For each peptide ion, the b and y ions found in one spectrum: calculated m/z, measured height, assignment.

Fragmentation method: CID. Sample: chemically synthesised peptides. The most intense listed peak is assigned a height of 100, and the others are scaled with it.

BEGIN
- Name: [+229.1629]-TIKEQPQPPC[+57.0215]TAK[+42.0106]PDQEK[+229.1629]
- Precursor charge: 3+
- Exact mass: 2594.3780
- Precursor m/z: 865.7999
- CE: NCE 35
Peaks
376.2757 | 3.0 y1+
423.2319 | 3.0 y5++
505.3183 | 1.0 y2+
508.2847 | 2.0 y6++
527.8083 | 2.0 b7++
572.3969 | 1.0 b3+
576.3347 | 2.0 b8++
633.3769 | 3.0 y3+
674.3424 | 2.0 y9++
701.4395 | 3.0 b4+
704.8765 | 2.0 b10++
722.8688 | 2.0 y10++
748.4039 | 2.0 y4+
755.4003 | 4.0 b11++
771.3952 | 100.0 y11++
790.9188 | 8.0 b12++
829.4981 | 15.0 b5+
835.4245 | 4.0 y12++
845.4566 | 51.0 y5+
875.9716 | 13.0 b13++
883.9509 | 8.0 y13++
924.4980 | 1.0 b14++
947.9802 | 1.0 y14++
1015.5621 | 6.0 y6+
1046.0408 | 1.0 b16++
1054.6094 | 39.0 b7+
1086.5992 | 3.0 y7+
1110.5620 | 2.0 b17++
1187.6470 | 2.0 y8+
1444.7303 | 2.0 y10+
1541.7831 | 3.0 y11+
END

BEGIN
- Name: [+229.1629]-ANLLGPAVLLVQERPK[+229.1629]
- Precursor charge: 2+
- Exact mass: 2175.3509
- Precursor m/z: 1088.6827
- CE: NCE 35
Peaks
376.2757 | 6.0 y1+
415.2502 | 22.0 b2+
473.3285 | 9.0 y2+
528.3343 | 33.0 b3+
606.3873 | 2.0 y8++
629.4296 | 14.0 y3+
641.4184 | 38.0 b4+
655.9215 | 1.0 y9++
698.4398 | 29.0 b5+
739.9664 | 7.0 y11++
758.4722 | 5.0 y4+
768.4772 | 6.0 y12++
795.4926 | 2.0 b6+
825.0192 | 6.0 y13++
852.5221 | 10.0 b14++
866.5297 | 15.0 b7+
881.5612 | 3.0 y14++
886.5308 | 18.0 y5+
901.0485 | 3.0 b15++
938.5827 | 10.0 y15++
965.5981 | 26.0 b8+
985.5992 | 16.0 y6+
1078.6823 | 16.0 b9+
1098.6832 | 14.0 y7+
1191.7662 | 13.0 b10+
1211.7673 | 29.0 y8+
1290.8347 | 11.0 b11+
1310.8357 | 13.0 y9+
1381.8728 | 4.0 y10+
1418.8933 | 3.0 b12+
1478.9257 | 53.0 y11+
1535.9470 | 100.0 y12+
1547.9358 | 9.0 b13+
1649.0311 | 31.0 y13+
1704.0370 | 8.0 b14+
1762.1152 | 7.0 y14+
1801.0897 | 3.0 b15+
1876.1581 | 8.0 y15+
END

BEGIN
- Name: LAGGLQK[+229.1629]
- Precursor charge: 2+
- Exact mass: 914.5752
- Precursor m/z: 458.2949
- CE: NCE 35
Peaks
185.1284 | 7.0 b2+
242.1499 | 10.0 b3+
299.1714 | 14.0 b4+
337.7236 | 4.0 y4++
366.2343 | 47.0 y5++
376.2757 | 67.0 y1+
401.7528 | 21.0 y6++
412.2554 | 39.0 b5+
504.3343 | 100.0 y2+
540.3140 | 16.0 b6+
617.4184 | 14.0 y3+
674.4398 | 12.0 y4+
731.4613 | 19.0 y5+
802.4984 | 2.0 y6+
END

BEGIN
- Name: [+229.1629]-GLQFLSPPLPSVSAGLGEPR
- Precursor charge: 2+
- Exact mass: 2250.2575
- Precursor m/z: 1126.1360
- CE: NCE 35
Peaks
400.2757 | 6.0 b2+
401.2143 | 1.0 y3+
458.2358 | 1.0 y4+
528.3343 | 20.0 b3+
628.3413 | 2.0 y6+
675.4027 | 31.0 b4+
688.8802 | 3.0 y14++
699.3784 | 2.0 y7+
786.4105 | 6.0 y8+
788.4868 | 41.0 b5+
875.5188 | 67.0 b6+
885.4789 | 2.0 y9+
972.5716 | 3.0 b7+
1069.6244 | 25.0 b8+
1182.7084 | 15.0 b9+
1279.7004 | 12.0 y13+
1376.7533 | 100.0 y14+
1463.7853 | 35.0 y15+
1465.8616 | 5.0 b12+
1552.8937 | 1.0 b13+
1576.8694 | 11.0 y16+
1623.9308 | 1.0 b14+
1723.9377 | 6.0 y17+
1794.0363 | 1.0 b16+
1851.9963 | 2.0 y18+
1980.1003 | 6.0 b18+
END

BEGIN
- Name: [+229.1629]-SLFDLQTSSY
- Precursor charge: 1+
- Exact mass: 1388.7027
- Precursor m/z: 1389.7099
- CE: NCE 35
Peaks
430.2863 | 3.0 b2+
577.3547 | 12.0 b3+
692.3817 | 100.0 b4+
805.4657 | 26.0 b5+
933.5243 | 39.0 b6+
960.4309 | 2.0 y8+
1034.5720 | 15.0 b7+
1073.5150 | 2.0 y9+
1121.6040 | 16.0 b8+
1208.6360 | 7.0 b9+
END

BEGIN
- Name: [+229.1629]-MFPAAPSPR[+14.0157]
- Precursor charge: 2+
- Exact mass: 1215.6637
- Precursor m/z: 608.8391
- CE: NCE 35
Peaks
189.1346 | 1.0 y1+
286.1874 | 3.0 y2+
355.2032 | 1.0 y7++
361.2107 | 39.0 b1+
470.2722 | 12.0 y4+
508.2791 | 57.0 b2+
541.3093 | 5.0 y5+
612.3464 | 1.0 y6+
676.3690 | 18.0 b4+
709.3992 | 100.0 y7+
747.4061 | 56.0 b5+
856.4676 | 57.0 y8+
931.4909 | 22.0 b7+
1028.5437 | 2.0 b8+
END

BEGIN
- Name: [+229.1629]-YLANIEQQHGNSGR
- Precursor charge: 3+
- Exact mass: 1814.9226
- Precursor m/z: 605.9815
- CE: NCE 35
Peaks
175.1190 | 3.6 y1+
232.1404 | 3.6 y2+
245.6221 | 1.8 y5++
314.1515 | 10.9 y6++
319.1725 | 3.6 y3+
378.1808 | 3.6 y7++
433.2154 | 27.3 y4+
442.2101 | 3.6 y8++
490.2368 | 49.1 y5+
506.3176 | 14.6 b2+
563.2734 | 20.0 y10++
577.3547 | 27.3 b3+
620.2949 | 9.1 y11++
627.2958 | 38.2 y6+
655.8134 | 5.5 y12++
663.8538 | 100.0 b9++
691.3976 | 38.2 b4+
692.3646 | 20.0 b10++
712.3555 | 9.1 y13++
749.3860 | 27.3 b11++
755.3543 | 41.8 y7+
792.9020 | 27.3 b12++
804.4817 | 25.5 b5+
821.4128 | 29.1 b13++
883.4129 | 10.9 y8+
933.5243 | 20.0 b6+
1012.4555 | 5.5 y9+
1061.5829 | 10.9 b7+
1189.6415 | 9.1 b8+
END

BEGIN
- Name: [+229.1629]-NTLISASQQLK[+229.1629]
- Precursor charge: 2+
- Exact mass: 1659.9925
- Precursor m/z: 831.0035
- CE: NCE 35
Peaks
344.2131 | 15.0 b1+
376.2757 | 51.0 y1+
445.2608 | 39.0 b2+
489.3598 | 27.0 y2+
558.3448 | 63.0 b3+
617.4184 | 24.0 y3+
671.4290 | 94.0 b4+
745.4769 | 14.0 y4+
758.4610 | 37.0 b5+
903.5461 | 34.0 y6+
916.5301 | 13.0 b7+
990.5781 | 100.0 y7+
1044.5887 | 13.0 b8+
1103.6622 | 56.0 y8+
1172.6472 | 28.0 b9+
1216.7462 | 25.0 y9+
1285.7313 | 25.0 b10+
1317.7939 | 15.0 y10+
END

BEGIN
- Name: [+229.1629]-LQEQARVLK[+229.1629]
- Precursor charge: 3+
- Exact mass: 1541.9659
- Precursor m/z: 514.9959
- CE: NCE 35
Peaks
188.6415 | 2.6 y1++
343.2543 | 23.7 b1+
372.7683 | 5.3 y4++
376.2757 | 55.3 y1+
408.2869 | 7.9 y5++
471.3128 | 34.2 b2+
472.3161 | 100.0 y6++
478.2798 | 47.4 b6++
489.3598 | 63.1 y2+
527.8140 | 7.9 b7++
536.8375 | 10.5 y7++
584.3560 | 15.8 b8++
588.4282 | 44.7 y3+
600.3555 | 68.4 b3+
728.4140 | 26.3 b4+
799.4511 | 13.2 b5+
END